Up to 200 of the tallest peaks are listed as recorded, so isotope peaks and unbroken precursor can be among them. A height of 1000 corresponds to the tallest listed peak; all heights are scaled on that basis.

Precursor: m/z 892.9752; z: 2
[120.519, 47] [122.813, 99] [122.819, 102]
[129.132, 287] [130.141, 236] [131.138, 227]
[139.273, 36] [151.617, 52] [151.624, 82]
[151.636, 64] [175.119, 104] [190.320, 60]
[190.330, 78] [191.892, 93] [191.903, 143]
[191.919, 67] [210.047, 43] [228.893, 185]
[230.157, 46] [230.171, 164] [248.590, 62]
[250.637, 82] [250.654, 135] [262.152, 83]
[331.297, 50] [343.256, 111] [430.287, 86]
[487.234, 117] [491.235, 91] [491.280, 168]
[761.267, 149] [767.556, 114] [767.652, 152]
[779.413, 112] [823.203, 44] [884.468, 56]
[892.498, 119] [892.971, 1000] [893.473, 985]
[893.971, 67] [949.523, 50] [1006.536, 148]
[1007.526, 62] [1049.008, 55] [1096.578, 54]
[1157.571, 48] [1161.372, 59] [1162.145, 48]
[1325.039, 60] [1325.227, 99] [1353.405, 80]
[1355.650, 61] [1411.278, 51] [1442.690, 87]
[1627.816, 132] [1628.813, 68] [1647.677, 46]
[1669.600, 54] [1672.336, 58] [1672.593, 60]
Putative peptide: [TMT6plex]-LSFSDLGFIGQESR
Posterior probability: 0.99
Calculated monoisotopic mass: 1783.9308 Da | Share of listed intensity explained: 53% | Bond coverage: 7 of 13 | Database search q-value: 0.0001 | Precursor neutral mass: 1783.936 Da | Order not shown by the fragments: F3-D5, L6-G7, I9-E12
Fragment matches:
- prec++, 892.971
- prec++ 13C, 893.473
- reporter, 129.132
- reporter, 130.141
- reporter, 131.138
- cleaved tag, 230.171
- y9, 1006.536
- b5, 779.413
- b1, 343.256
- y1, 175.119
- y13, 1442.690
- b2, 430.287
- y2, 262.152
- prec++ 13C2, 893.971
- y12, 1355.650
- prec-NH3++, 884.468
- b8, 1096.578
- b7, 949.523

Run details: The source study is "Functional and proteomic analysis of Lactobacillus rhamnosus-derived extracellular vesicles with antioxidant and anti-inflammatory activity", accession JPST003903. The biological material was derived from Lacticaseibacillus rhamnosus. Sample conditions: strain: BS-Pro-8 (KCTC 15876BP); material: bacterial vesicles (extracellular vesicles and cell-derived vesicles, pooled); method: TMT 6-plex, nano-LC C18, Orbitrap Exploris 480; tmt channels: extracellular vesicles and cell-derived vesicles. Enzymatic digestion was performed using trypsin. The data were collected using HCD fragmentation.